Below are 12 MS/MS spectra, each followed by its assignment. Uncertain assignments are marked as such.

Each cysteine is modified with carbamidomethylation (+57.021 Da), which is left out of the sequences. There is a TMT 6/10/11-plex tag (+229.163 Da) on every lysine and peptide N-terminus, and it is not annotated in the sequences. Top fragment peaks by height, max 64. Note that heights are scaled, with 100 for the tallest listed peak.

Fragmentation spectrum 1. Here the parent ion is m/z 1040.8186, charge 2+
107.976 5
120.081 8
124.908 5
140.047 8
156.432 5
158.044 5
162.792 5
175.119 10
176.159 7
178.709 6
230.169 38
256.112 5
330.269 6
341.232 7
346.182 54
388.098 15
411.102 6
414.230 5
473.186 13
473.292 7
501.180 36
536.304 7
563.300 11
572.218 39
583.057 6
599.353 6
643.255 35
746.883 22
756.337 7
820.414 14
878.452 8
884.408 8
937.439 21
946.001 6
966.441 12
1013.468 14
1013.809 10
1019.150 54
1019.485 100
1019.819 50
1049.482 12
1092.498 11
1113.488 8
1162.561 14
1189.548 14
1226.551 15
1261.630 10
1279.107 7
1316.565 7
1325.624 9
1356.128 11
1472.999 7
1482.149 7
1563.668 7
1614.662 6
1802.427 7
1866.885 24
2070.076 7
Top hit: no confident match

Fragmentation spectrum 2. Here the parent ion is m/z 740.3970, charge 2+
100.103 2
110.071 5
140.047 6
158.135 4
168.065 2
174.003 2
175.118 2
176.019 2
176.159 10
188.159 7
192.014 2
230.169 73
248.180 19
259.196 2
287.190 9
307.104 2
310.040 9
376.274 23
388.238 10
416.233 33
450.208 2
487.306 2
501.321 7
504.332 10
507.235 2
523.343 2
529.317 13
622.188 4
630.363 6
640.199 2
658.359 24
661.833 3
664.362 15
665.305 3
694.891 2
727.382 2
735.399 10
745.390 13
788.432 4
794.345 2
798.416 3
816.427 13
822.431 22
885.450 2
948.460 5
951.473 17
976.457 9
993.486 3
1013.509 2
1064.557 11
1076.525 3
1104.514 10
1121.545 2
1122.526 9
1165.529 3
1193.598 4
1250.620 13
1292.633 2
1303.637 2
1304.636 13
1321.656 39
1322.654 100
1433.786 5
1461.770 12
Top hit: GEIESACQK
Assignment confidence: 0.99
Calculated mass: 1478.7805 Da
Error: -0.7 ppm
Ion assignments:
m/z 230.169: intact tag
m/z 259.196: a1
m/z 287.190: b1
m/z 376.274: y1
m/z 388.238: a2
m/z 416.233: b2
m/z 487.306: y2-17
m/z 501.321: a3
m/z 504.332: y2
m/z 529.317: b3
m/z 630.363: a4
m/z 658.359: b4
m/z 664.362: y3
m/z 727.382: b5-18
m/z 735.399: y4
m/z 745.390: b5
m/z 788.432: a6
m/z 798.416: b6-18
m/z 816.427: b6
m/z 822.431: y5
m/z 948.460: a7
m/z 951.473: y6
m/z 976.457: b7
m/z 1064.557: y7
m/z 1076.525: a8
m/z 1104.514: b8
m/z 1193.598: y8

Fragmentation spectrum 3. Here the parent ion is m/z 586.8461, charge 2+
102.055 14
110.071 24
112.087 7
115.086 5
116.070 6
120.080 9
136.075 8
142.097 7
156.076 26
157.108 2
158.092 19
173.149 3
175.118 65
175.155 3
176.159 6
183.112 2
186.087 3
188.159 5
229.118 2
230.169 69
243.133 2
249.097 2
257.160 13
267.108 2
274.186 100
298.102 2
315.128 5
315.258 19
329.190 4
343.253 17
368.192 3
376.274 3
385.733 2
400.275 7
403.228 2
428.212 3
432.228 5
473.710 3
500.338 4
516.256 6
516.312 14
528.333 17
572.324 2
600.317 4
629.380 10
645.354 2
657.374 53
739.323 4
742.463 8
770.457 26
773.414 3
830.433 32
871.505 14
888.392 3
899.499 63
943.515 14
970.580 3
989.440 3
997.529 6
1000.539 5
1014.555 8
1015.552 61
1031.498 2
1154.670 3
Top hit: IGQEIEVR
Assignment confidence: 0.90
Calculated mass: 1171.6764 Da
Error: +1.1 ppm
Ion assignments:
m/z 102.055: Imm-E
m/z 112.087: Imm-R-17
m/z 157.108: y1-18
m/z 158.092: y1-17
m/z 175.118: y1
m/z 186.087: GQ internal
m/z 229.118: EV internal
m/z 230.169: intact tag
m/z 243.133: EI internal
m/z 257.160: y2-17
m/z 274.186: y2
m/z 315.128: GQE internal
m/z 315.258: a1
m/z 343.253: b1
m/z 400.275: b2
m/z 403.228: y3
m/z 428.212: GQEI internal
m/z 500.338: a3
m/z 516.312: y4
m/z 528.333: b3
m/z 629.380: a4
m/z 645.354: y5
m/z 657.374: b4
m/z 742.463: a5
m/z 770.457: b5
m/z 773.414: y6
m/z 830.433: y7
m/z 871.505: a6
m/z 899.499: b6

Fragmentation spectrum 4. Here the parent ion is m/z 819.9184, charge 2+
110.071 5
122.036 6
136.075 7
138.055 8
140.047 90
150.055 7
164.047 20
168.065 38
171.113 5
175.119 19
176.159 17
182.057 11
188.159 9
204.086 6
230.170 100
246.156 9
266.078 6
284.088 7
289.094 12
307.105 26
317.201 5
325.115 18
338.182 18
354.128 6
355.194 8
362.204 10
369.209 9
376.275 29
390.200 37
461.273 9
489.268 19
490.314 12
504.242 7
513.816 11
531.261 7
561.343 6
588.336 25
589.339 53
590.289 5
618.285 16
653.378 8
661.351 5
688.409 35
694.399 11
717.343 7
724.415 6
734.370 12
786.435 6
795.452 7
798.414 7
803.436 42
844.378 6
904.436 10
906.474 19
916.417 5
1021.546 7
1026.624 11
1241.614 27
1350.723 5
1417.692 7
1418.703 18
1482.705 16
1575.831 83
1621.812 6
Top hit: CNNPEAAYGGK
Assignment confidence: 0.95
Calculated mass: 1637.8237 Da
Error: -0.9 ppm
Ion assignments:
m/z 136.075: Imm-Y
m/z 230.170: intact tag
m/z 362.204: a1
m/z 376.275: y1
m/z 390.200: b1
m/z 490.314: y3
m/z 504.242: b2
m/z 590.289: a3
m/z 618.285: b3
m/z 653.378: y4
m/z 724.415: y5
m/z 795.452: y6
m/z 844.378: b5
m/z 1021.546: y8

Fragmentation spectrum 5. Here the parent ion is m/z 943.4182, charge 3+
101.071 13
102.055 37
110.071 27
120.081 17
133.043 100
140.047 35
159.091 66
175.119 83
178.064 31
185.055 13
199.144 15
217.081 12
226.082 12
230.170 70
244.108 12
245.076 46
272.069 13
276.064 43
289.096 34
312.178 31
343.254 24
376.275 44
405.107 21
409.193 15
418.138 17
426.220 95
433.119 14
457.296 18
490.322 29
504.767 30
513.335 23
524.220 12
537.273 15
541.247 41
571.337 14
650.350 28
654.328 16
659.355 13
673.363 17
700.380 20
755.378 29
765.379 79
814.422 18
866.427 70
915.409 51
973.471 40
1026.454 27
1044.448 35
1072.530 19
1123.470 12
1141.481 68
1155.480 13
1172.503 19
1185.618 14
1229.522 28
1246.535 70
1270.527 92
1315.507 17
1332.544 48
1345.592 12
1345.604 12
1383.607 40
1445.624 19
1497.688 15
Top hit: LFCDTCDELICQECTIDNHR
Assignment confidence: 0.99
Calculated mass: 2827.2237 Da
Error: +3.2 ppm
Ion assignments:
m/z 101.071: Imm-Q
m/z 102.055: Imm-E
m/z 110.071: Imm-H
m/z 120.081: Imm-F
m/z 133.043: Imm-C(cam)
m/z 175.119: y1
m/z 217.081: DT internal
m/z 230.170: intact tag
m/z 245.076: DE internal
m/z 276.064: CD internal
m/z 289.096: CQ internal
m/z 312.178: y2
m/z 343.254: b1
m/z 405.107: CDE internal
m/z 409.193: y3-17
m/z 418.138: CQE internal
m/z 426.220: y3
m/z 490.322: b2
m/z 524.220: y4-17
m/z 541.247: y4
m/z 650.350: b3
m/z 654.328: y5
m/z 755.378: y6
m/z 765.379: b4
m/z 866.427: b5
m/z 915.409: y7
m/z 1026.454: b6
m/z 1044.448: y8
m/z 1123.470: b7-18
m/z 1141.481: b7
m/z 1155.480: y9-17
m/z 1172.503: y9
m/z 1270.527: b8
m/z 1315.507: y10-17
m/z 1332.544: y10
m/z 1383.607: b9
m/z 1445.624: y11

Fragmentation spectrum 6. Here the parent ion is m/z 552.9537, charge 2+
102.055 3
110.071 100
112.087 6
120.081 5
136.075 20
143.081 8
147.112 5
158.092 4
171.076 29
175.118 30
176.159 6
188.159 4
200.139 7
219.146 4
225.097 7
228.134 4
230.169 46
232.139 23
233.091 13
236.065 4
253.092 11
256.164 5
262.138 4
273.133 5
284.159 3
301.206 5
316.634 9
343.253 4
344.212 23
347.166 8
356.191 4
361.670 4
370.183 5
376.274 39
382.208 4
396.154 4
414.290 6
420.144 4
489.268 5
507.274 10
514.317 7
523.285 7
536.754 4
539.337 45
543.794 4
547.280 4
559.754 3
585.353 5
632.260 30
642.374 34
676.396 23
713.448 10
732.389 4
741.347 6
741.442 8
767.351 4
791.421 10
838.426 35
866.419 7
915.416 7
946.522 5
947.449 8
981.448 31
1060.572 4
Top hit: unidentified

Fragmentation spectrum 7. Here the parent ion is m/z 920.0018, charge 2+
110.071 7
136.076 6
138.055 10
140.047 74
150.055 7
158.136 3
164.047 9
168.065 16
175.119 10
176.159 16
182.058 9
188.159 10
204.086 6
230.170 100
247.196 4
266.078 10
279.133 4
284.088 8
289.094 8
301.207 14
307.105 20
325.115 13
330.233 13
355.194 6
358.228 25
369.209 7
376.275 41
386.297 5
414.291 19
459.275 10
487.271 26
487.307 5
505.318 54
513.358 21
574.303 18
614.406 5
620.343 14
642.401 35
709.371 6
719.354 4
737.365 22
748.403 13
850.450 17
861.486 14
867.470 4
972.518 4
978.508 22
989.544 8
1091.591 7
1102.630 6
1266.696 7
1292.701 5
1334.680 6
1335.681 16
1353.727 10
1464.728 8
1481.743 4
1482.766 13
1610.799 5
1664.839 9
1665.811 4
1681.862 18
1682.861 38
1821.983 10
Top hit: no peptide assigned

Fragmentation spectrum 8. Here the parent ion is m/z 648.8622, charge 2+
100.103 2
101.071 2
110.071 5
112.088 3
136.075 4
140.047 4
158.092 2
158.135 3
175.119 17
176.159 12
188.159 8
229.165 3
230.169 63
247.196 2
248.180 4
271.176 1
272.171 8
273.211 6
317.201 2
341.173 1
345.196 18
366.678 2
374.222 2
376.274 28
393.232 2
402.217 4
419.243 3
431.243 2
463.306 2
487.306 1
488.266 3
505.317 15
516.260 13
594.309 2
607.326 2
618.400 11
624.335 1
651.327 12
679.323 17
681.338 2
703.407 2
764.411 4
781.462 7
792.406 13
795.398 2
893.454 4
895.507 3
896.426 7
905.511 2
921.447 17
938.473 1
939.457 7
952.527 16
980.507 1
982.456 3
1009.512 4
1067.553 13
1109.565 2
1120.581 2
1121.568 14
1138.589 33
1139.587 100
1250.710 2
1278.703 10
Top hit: DGNYLEK
Assignment confidence: 0.95
Calculated mass: 1295.7127 Da
Error: -2.2 ppm
Ion assignments:
m/z 136.075: Imm-Y
m/z 230.169: intact tag
m/z 317.201: a1
m/z 345.196: b1
m/z 374.222: a2
m/z 376.274: y1
m/z 402.217: b2
m/z 487.306: y2-18
m/z 488.266: a3
m/z 505.317: y2
m/z 516.260: b3
m/z 618.400: y3
m/z 651.327: a4
m/z 679.323: b4
m/z 764.411: a5
m/z 781.462: y4
m/z 792.406: b5
m/z 893.454: a6
m/z 895.507: y5
m/z 921.447: b6
m/z 952.527: y6

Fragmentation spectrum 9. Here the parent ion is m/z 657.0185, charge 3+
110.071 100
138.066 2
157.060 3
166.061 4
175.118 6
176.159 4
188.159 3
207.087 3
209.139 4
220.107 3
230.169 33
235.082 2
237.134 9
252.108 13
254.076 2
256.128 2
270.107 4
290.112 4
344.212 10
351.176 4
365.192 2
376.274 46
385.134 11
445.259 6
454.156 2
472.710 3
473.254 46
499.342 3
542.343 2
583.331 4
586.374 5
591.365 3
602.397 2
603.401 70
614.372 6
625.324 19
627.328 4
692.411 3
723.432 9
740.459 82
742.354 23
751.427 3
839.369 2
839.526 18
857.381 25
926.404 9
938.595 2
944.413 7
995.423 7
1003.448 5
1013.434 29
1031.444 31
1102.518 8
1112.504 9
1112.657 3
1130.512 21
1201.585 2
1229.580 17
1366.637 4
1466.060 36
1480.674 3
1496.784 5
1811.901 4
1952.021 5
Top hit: ECLSGCPPVHQVK
Assignment confidence: 0.30
Ion assignments:
m/z 110.071: Imm-H
m/z 209.139: VH-28 internal
m/z 230.169: intact tag
m/z 237.134: VH internal
m/z 365.192: VHQ internal
m/z 376.274: y1
m/z 586.374: y3-17
m/z 603.401: y3
m/z 723.432: y4-17
m/z 740.459: y4
m/z 839.526: y5
m/z 1102.518: a8
m/z 1112.504: b8-18
m/z 1130.512: b8
m/z 1201.585: a9
m/z 1229.580: b9
m/z 1366.637: b10

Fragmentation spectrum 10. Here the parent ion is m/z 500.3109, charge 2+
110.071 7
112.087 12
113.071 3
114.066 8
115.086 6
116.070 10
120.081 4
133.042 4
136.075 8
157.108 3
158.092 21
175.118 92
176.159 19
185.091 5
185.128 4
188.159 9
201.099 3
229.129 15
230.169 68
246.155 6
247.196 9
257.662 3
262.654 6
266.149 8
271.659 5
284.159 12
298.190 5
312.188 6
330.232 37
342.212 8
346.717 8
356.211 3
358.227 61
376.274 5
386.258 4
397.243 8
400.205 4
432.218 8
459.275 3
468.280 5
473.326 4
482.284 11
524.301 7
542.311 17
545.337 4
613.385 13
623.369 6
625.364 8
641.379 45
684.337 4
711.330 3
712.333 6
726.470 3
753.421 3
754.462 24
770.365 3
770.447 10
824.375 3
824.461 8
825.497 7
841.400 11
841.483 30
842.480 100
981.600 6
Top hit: QPSVLAR
Assignment confidence: 0.90
Calculated mass: 998.6076 Da
Error: -0.3 ppm
Ion assignments:
m/z 112.087: Imm-R-17
m/z 157.108: y1-18
m/z 158.092: y1-17
m/z 175.118: y1
m/z 185.091: PS internal
m/z 185.128: LA internal
m/z 229.129: y2-17
m/z 230.169: intact tag
m/z 246.155: y2
m/z 266.149: PSV-18 internal
m/z 284.159: PSV internal
m/z 330.232: a1
m/z 342.212: y3-17
m/z 358.227: b1
m/z 397.243: PSVL internal
m/z 468.280: PSVLA internal
m/z 524.301: b3-18
m/z 542.311: b3
m/z 545.337: y5
m/z 613.385: a4
m/z 623.369: b4-18
m/z 625.364: y6-17
m/z 641.379: b4
m/z 726.470: a5
m/z 754.462: b5
m/z 825.497: b6

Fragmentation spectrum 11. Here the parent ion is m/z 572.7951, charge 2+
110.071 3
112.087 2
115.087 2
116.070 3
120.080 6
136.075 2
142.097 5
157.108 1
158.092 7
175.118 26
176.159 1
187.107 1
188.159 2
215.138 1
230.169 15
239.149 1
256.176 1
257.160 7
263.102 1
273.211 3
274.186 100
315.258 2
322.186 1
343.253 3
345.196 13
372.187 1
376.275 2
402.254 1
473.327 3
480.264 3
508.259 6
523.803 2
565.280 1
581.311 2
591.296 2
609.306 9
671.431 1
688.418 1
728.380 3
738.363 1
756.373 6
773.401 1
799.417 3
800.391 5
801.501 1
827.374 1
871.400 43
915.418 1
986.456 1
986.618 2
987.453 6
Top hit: DYTFDVR
Assignment confidence: 0.90
Calculated mass: 1143.5763 Da
Error: -0.6 ppm
Ion assignments:
m/z 112.087: Imm-R-17
m/z 120.080: Imm-F
m/z 136.075: Imm-Y
m/z 157.108: y1-18
m/z 158.092: y1-17
m/z 175.118: y1
m/z 230.169: intact tag
m/z 256.176: y2-18
m/z 257.160: y2-17
m/z 263.102: FD internal
m/z 274.186: y2
m/z 345.196: b1
m/z 372.187: y3-17
m/z 480.264: a2
m/z 508.259: b2
m/z 581.311: a3
m/z 591.296: b3-18
m/z 609.306: b3
m/z 728.380: a4
m/z 738.363: b4-18
m/z 756.373: b4
m/z 800.391: y6
m/z 871.400: b5

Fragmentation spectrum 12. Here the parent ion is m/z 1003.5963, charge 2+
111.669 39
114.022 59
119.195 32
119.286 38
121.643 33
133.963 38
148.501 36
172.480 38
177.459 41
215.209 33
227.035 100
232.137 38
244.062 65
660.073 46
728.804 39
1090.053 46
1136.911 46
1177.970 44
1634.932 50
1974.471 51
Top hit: not identified

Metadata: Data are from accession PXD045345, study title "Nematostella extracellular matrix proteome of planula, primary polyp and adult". The sample was prepared from Nematostella vectensis. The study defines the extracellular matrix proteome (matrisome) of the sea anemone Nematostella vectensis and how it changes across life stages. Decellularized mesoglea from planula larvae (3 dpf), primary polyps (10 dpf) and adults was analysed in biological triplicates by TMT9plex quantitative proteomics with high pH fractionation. Proteins were proteolysed with trypsin. Tandem mass spectra were obtained on Q Exactive.